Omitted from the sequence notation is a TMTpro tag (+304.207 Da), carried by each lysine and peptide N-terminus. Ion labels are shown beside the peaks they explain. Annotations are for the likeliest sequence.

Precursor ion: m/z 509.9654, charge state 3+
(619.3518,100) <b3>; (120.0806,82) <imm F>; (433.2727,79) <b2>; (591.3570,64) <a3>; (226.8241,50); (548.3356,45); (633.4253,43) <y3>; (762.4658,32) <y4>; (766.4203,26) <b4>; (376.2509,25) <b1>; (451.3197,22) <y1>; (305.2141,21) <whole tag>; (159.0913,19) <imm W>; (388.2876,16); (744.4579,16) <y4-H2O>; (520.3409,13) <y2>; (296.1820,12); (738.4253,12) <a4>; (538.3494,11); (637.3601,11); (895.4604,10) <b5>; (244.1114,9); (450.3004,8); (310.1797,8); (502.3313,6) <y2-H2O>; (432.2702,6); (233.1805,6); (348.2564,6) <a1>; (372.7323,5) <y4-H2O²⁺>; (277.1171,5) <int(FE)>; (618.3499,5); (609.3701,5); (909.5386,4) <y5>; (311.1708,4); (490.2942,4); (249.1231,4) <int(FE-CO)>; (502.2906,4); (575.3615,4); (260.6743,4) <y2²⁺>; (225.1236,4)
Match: AGWFELS(-18.01)K (confidence 0.90)
Modified residues: dehydration on S7; Chemical formula: C61[13C]14H112N12[15N]4O17; Calculated mass: 1526.8742 Da; Share of listed intensity explained: 74%; Bond coverage: 7 of 7; Observed mass: 1526.874 Da

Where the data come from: The digest was prepared with trypsin. Spectra were acquired on Orbitrap Fusion Lumos.